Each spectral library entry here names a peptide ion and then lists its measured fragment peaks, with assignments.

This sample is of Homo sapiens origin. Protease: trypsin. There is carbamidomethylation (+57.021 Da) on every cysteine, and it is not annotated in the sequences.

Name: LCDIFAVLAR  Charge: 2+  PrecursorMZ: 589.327
199.184 31
233.164 37 internal-IF-CO
240.074 30
242.151 33
257.094 30
261.162 93 internal-IF
268.155 35
274.122 46 b2
276.064 46 internal-CD
298.143 30
314.127 28
324.159 29
336.153 40
340.260 36
342.218 68 y3-NH3
348.951 32
359.240 55 y3
374.239 33
376.186 35 internal-DIF
389.150 297 b3
416.258 46
429.940 34
431.264 51 internal-IFAV
432.252 33
435.258 36
441.941 35
458.307 215 y4
474.240 93
477.397 42
480.204 38
485.276 40
489.197 43
491.202 35
494.251 29
502.228 56
514.265 47
516.268 36
518.270 36
529.347 350 y5
530.337 38
531.184 30
536.220 31 internal-CDIF
545.302 29
547.990 38
580.381 45
597.403 56
597.417 30
623.328 31
645.396 62
651.373 29
659.380 32
676.416 999 y6
686.397 28
692.374 355
731.003 33
789.500 244 y7
805.460 296
831.523 28
904.526 639 y8
918.540 490
933.806 29
938.600 99
1064.554 171 y9
1220.772 31
Confidence in the match: near certain, 99%

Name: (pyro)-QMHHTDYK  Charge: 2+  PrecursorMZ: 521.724
149.495 39
262.360 35
275.129 40
275.146 37
292.164 89 y2-H2O
310.177 657 y2
336.129 65 internal-HTD-H2O
336.150 40
352.148 160 a3
354.142 324 internal-HTD
367.137 128 b6++
368.145 37
369.612 37
377.174 33
380.140 508 b3
391.681 33 y6-H2O++
400.693 54 y6++
408.220 51
425.207 117 y3
425.223 50
425.237 52
431.212 52
436.239 39
445.260 35
464.754 37
467.736 44
473.207 36
474.266 65
489.206 583 a4
510.514 42
512.723 115 parent-H2O++
513.213 71 parent-NH3++
516.192 43
517.202 447 b4
526.252 396 y4
528.263 35
535.214 41
574.216 74
574.296 164
589.342 40
600.236 141 b5-H2O
618.248 155 b5
645.300 162 y5-H2O
661.292 39
663.313 466 y5
673.366 35
674.366 43
690.249 41
698.251 34
714.353 38
715.260 251 b6-H2O
715.353 41
733.273 999 b6
734.348 44
735.269 99
735.291 48
801.417 66
849.460 48
850.330 56
861.413 153
863.419 98
868.344 113 a7
896.339 121 b7
914.374 36
Confidence in the match: near certain, 99%